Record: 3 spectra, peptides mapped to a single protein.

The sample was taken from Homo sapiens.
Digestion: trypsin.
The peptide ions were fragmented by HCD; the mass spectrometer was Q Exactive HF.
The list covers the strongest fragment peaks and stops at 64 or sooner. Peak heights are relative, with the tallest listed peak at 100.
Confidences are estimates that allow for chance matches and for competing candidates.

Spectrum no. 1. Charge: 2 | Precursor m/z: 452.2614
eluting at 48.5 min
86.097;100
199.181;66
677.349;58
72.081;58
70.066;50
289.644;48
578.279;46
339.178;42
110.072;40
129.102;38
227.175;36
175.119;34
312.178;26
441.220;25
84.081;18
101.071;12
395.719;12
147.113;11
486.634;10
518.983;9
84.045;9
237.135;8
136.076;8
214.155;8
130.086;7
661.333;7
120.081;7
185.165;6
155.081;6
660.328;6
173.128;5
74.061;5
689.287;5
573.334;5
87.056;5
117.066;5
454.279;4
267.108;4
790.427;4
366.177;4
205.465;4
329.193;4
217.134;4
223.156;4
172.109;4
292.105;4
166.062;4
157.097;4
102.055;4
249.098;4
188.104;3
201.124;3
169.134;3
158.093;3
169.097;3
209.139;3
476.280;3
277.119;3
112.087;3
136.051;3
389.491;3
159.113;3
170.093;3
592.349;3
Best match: LIVHEHR
Posterior probability: 99%
Annotation: 72.081 immonium V; 84.045 immonium E-H2O; 86.097 immonium L/I; 102.055 immonium E; 110.072 immonium H; 112.087 immonium R-NH3; 158.093 y1-NH3; 175.119 y1; 199.181 a2; 209.139 internal VH-CO; 227.175 b2; 237.135 internal VH; 249.098 internal HE-H2O; 267.108 internal HE; 289.644 y4 2+; 312.178 y2; 339.178 y5 2+; 366.177 internal VHE; 395.719 y6 2+; 441.220 y3; 578.279 y4; 592.349 b5; 660.328 y5-NH3; 677.349 y5; 790.427 y6

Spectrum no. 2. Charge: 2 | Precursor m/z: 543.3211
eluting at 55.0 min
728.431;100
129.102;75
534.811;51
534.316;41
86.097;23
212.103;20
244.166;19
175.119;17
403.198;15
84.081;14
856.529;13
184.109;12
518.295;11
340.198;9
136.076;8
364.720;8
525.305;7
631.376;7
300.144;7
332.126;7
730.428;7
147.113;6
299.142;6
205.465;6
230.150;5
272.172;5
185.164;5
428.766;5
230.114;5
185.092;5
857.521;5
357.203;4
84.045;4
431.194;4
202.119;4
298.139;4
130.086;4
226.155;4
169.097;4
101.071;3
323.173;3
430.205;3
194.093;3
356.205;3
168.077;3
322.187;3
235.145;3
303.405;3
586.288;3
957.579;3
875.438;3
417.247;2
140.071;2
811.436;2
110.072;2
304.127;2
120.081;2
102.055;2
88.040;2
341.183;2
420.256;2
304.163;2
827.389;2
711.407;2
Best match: QTKPLTLER
Posterior probability: 99%
Annotation: 84.045 immonium E-H2O; 84.081 immonium K-NH3; 86.097 immonium L/I; 101.071 a1; 102.055 immonium E; 175.119 y1; 202.119 a2; 212.103 b2-H2O; 226.155 internal KP; 230.114 b2; 230.150 internal TK; 304.163 y2; 340.198 b3-H2O; 341.183 b3-NH3; 356.205 y6-NH3 2+; 364.720 y6 2+; 417.247 y3; 420.256 y7-NH3 2+; 428.766 y7 2+; 518.295 y4; 534.316 precursor-H2O 2+; 534.811 precursor-NH3 2+; 631.376 y5; 711.407 y6-NH3; 728.431 y6; 856.529 y7; 957.579 y8

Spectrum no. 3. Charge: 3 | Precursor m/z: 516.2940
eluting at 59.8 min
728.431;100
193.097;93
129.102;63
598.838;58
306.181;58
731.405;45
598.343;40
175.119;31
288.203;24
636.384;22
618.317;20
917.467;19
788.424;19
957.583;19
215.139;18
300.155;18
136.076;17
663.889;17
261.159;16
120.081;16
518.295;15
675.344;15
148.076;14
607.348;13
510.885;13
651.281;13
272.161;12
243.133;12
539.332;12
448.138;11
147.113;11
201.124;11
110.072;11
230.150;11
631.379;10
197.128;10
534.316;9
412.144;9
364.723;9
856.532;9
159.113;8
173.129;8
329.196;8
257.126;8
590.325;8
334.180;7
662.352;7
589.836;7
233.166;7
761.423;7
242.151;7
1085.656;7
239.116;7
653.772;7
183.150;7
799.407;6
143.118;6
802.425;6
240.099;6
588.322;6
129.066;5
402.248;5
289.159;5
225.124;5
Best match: (cam)-YIQQTKPLTLER
Posterior probability: 85%
Annotation: 136.076 immonium Y; 175.119 y1; 193.097 a1; 197.128 internal LT-H2O; 215.139 internal LT; 225.124 internal LE-H2O; 230.150 internal TK; 242.151 internal IQ; 243.133 internal LE; 257.126 internal QQ; 306.181 a2; 334.180 b2; 364.723 y6 2+; 518.295 y4; 534.316 y9-H2O 2+; 598.343 y10-H2O 2+; 598.838 y10-NH3 2+; 607.348 y10 2+; 631.379 y5; 663.889 y11 2+; 728.431 y6; 802.425 b6-NH3; 856.532 y7; 957.583 y8

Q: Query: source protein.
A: Cleavage and polyadenylation specificity factor subunit 5 (NUDT21, O43809).

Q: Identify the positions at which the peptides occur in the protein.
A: YIQQTKPLTLER (24-35), QTKPLTLER (27-35), LIVHEHR (84-90).

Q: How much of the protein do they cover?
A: Sequence coverage: 19/227 residues, 8%.